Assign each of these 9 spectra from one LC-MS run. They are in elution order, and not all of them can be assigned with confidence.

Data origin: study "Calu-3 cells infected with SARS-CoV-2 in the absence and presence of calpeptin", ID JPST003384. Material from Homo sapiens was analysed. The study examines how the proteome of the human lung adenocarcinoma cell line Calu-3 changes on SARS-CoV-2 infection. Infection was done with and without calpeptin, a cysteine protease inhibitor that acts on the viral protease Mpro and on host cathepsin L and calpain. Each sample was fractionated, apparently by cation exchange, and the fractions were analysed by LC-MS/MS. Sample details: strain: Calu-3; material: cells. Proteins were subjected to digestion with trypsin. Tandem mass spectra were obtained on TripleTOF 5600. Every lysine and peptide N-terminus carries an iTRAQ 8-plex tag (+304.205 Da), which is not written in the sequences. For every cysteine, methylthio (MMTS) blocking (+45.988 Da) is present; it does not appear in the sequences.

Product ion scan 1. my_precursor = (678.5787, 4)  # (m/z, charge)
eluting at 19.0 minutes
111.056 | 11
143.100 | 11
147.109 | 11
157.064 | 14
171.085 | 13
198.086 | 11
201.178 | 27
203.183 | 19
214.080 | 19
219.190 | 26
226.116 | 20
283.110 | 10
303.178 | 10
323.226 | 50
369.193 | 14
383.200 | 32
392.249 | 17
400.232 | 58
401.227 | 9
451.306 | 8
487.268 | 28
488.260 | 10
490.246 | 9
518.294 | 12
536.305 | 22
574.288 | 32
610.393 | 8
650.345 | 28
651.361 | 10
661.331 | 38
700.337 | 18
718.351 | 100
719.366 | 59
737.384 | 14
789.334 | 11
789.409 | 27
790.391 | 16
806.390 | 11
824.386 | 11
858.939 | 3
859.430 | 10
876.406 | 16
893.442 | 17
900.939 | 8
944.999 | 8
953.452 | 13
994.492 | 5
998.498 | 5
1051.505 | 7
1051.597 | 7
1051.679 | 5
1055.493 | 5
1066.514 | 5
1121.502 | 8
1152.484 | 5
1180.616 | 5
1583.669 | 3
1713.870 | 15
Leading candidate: no reliable match

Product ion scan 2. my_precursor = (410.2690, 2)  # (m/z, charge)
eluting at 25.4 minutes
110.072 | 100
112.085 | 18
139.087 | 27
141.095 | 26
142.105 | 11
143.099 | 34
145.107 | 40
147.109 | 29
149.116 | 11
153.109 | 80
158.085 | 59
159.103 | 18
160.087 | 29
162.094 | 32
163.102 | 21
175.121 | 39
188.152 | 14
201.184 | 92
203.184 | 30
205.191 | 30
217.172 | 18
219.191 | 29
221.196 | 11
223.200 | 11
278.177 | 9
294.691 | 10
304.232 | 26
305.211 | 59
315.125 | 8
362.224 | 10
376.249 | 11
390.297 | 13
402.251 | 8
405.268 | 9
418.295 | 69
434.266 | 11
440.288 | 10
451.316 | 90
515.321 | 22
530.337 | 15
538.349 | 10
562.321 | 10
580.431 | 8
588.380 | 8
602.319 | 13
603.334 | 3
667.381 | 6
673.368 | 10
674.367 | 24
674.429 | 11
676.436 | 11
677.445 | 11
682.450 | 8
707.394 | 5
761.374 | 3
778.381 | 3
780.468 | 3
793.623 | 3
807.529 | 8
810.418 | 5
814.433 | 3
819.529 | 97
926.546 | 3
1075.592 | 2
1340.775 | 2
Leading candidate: not identified

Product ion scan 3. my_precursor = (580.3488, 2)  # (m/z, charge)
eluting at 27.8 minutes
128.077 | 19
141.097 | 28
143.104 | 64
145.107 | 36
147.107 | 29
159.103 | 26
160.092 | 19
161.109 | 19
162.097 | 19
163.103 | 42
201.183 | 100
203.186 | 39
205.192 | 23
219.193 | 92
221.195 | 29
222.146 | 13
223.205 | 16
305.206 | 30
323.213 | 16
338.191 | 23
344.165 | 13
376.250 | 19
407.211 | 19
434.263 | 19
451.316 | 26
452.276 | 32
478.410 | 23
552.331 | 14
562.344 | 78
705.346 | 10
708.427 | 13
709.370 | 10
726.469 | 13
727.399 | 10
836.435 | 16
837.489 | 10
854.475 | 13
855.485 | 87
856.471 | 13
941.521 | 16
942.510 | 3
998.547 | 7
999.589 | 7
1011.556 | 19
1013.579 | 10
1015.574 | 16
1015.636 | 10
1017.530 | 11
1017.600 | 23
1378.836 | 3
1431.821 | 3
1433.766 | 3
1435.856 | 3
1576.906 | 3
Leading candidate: no peptide assigned

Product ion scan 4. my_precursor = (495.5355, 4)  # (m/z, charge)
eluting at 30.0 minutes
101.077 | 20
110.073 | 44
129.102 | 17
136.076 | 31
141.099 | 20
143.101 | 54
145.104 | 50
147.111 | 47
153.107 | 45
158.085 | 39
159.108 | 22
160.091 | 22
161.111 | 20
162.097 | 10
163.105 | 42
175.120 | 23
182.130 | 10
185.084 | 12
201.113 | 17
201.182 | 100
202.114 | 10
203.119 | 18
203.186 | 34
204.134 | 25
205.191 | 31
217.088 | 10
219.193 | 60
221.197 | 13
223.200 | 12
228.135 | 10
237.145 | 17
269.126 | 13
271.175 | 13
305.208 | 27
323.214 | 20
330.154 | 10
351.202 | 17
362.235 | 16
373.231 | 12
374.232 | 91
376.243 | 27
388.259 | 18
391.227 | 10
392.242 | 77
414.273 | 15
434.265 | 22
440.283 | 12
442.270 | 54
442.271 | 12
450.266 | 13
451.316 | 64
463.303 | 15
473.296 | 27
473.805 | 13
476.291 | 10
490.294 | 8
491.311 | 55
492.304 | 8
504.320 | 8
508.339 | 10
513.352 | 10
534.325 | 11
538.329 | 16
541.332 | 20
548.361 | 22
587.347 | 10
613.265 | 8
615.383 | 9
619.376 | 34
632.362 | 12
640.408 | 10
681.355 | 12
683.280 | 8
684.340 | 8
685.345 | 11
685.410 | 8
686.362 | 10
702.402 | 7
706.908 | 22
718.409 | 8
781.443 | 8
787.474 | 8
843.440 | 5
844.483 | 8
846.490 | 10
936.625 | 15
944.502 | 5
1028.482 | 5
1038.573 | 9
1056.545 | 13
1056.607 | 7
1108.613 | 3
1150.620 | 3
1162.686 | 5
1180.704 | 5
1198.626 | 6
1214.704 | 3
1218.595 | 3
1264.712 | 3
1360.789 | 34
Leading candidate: SVQPTSEERIPK
Confidence in the match: strong
Monoisotopic mass: 1978.1309 Da | Matched intensity: 18% | Taxon: Homo sapiens | Residues whose order the peaks leave open: E8-I10
Fragment matches: 392.24 b1; 451.32 y1; 473.30 b2-H2O; 473.81 y5²⁺; 491.31 b2; 538.33 y6²⁺; 548.36 y2; 619.38 b3; 632.36 y8²⁺; 1162.69 y7; 1360.79 y9

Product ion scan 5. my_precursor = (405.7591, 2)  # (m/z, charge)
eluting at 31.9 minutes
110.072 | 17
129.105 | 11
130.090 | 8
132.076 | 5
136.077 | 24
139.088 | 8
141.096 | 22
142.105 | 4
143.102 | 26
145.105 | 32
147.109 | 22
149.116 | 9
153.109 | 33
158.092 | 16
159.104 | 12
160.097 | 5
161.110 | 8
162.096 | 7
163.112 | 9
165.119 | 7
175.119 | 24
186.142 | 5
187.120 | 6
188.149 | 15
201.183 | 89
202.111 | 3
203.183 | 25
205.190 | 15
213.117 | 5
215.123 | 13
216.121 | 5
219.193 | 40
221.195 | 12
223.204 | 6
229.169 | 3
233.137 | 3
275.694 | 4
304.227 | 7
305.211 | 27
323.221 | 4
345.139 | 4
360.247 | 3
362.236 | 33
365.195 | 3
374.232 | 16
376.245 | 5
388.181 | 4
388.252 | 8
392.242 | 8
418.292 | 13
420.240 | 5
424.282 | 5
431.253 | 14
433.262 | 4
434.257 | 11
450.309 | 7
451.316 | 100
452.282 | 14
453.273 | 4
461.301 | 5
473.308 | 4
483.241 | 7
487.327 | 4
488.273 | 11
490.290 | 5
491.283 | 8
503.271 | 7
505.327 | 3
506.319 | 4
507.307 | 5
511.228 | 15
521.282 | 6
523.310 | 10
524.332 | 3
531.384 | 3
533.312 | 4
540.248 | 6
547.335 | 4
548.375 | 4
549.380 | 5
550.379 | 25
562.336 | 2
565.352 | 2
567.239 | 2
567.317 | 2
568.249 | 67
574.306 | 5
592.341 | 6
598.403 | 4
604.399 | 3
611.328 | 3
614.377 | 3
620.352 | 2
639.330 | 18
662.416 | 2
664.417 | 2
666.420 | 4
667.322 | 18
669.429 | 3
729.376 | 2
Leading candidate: unidentified

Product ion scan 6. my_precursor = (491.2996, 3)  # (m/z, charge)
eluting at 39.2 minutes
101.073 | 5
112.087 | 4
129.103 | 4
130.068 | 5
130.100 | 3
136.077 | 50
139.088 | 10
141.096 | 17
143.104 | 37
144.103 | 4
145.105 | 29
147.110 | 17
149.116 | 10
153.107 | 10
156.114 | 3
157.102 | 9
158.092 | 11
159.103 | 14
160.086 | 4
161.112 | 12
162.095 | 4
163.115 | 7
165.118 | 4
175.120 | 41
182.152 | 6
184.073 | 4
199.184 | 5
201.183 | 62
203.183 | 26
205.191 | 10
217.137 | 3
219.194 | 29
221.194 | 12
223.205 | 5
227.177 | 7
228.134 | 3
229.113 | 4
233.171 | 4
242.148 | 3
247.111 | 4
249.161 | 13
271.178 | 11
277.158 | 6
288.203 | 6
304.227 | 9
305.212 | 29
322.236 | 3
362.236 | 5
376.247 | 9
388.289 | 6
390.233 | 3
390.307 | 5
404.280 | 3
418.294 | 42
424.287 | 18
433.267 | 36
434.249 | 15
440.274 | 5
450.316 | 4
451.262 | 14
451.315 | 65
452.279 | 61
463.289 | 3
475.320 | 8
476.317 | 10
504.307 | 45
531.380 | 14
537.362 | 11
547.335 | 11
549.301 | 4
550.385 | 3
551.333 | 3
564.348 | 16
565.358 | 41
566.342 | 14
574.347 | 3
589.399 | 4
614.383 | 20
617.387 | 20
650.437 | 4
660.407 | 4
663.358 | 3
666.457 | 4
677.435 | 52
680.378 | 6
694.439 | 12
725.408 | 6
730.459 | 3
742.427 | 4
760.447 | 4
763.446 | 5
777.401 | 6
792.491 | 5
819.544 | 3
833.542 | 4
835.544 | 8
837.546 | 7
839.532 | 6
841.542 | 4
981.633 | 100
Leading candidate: FLLNNDK
Confidence in the match: moderate
Fragment matches: 305.21 intact tag; 424.29 a1; 451.32 y1; 452.28 b1; 537.36 a2; 565.36 b2; 566.34 y2; 663.36 y3-NH3; 680.38 y3; 777.40 y4-NH3; 792.49 b4

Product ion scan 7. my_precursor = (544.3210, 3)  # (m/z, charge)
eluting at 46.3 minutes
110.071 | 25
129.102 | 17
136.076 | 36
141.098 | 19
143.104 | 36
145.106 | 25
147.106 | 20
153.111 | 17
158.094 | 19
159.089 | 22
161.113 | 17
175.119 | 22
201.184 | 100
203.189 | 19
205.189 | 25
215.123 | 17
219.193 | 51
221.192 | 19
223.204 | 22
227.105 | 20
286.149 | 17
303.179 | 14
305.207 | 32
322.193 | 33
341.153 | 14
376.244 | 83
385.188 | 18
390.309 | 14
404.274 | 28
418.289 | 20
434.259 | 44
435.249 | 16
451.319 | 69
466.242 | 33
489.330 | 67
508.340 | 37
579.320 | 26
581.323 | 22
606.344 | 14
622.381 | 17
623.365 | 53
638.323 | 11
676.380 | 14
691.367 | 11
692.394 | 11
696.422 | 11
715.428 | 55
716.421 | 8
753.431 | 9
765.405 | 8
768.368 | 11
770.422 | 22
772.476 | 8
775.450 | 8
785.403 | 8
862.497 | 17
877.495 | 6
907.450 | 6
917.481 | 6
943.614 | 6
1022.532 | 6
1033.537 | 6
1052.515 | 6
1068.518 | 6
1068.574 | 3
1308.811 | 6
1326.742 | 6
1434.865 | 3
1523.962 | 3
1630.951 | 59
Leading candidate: ALPEFFNGK
Confidence in the match: strong
Monoisotopic mass: 1629.9340 Da | Matched intensity: 23% | Residues whose order the peaks leave open: P3-E4
Fragment matches: 303.18 y3-NH3²⁺; 376.24 b1; 451.32 y1; 489.33 b2; 508.34 y2; 622.38 y3; 715.43 b4; 862.50 b5

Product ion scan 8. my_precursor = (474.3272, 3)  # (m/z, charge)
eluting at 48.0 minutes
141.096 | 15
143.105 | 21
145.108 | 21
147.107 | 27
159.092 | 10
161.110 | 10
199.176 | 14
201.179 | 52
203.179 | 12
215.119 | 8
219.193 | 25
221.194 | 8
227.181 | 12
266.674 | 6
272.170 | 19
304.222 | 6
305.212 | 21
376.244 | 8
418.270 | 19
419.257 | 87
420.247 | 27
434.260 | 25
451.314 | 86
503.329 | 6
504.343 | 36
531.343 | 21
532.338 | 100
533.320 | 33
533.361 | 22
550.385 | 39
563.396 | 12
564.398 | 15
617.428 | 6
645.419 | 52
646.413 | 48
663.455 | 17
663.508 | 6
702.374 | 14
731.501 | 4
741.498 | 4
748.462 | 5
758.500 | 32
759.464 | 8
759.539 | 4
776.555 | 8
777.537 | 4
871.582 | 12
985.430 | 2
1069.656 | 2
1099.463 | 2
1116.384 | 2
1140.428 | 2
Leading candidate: NLILLVK
Confidence in the match: strong
Monoisotopic mass: 1419.9638 Da | Matched intensity: 48% | Taxon: Homo sapiens | Residues whose order the peaks leave open: none
Fragment matches: 305.21 intact tag; 419.26 b1; 451.31 y1; 504.34 a2; 532.34 b2; 533.36 y2-NH3; 550.39 y2; 617.43 a3; 645.42 b3; 758.50 b4; 759.54 y4-NH3; 776.56 y4; 871.58 b5

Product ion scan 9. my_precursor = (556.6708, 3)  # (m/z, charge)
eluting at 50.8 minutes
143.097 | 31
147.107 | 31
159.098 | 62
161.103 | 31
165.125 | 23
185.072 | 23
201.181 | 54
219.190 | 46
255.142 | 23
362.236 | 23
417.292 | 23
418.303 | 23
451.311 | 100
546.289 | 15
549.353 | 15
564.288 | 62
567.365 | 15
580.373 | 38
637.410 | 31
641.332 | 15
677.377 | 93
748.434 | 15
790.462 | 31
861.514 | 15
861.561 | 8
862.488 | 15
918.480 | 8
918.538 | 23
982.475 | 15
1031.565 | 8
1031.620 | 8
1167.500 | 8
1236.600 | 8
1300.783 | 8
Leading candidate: SDGLLQLWK
Confidence in the match: very strong
Monoisotopic mass: 1666.9868 Da | Matched intensity: 37% | Taxon: Homo sapiens | Residues whose order the peaks leave open: S1-G3
Fragment matches: 451.31 y1; 546.29 b3-H2O; 564.29 b3; 677.38 b4; 790.46 b5; 861.51 y4-NH3; 918.54 b6; 1031.62 b7